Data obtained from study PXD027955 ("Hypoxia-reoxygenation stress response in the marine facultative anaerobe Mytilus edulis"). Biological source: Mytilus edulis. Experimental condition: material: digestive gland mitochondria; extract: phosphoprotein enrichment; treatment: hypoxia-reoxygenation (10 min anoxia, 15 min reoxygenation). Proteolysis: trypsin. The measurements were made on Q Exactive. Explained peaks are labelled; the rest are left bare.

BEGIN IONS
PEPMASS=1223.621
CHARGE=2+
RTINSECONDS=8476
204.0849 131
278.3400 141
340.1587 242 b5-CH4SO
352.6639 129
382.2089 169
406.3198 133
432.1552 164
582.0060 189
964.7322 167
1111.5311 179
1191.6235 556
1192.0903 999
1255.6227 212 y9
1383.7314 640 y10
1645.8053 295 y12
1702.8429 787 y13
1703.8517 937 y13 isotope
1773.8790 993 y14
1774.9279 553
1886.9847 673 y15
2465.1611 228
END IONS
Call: GM(+15.99)AGAGVLAGFDKFQELYITWR, fairly confident
Theoretical neutral mass: 2445.2151 Da; Explained intensity: 56%; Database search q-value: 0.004; Protein: ADP/ATP translocase (MEDL_43957, A0A8S3TBB4); Location: 301-322; Precursor neutral mass: 2445.227 Da; Order not fixed by the main ion series: G1-V7, F11-D12, F14-R22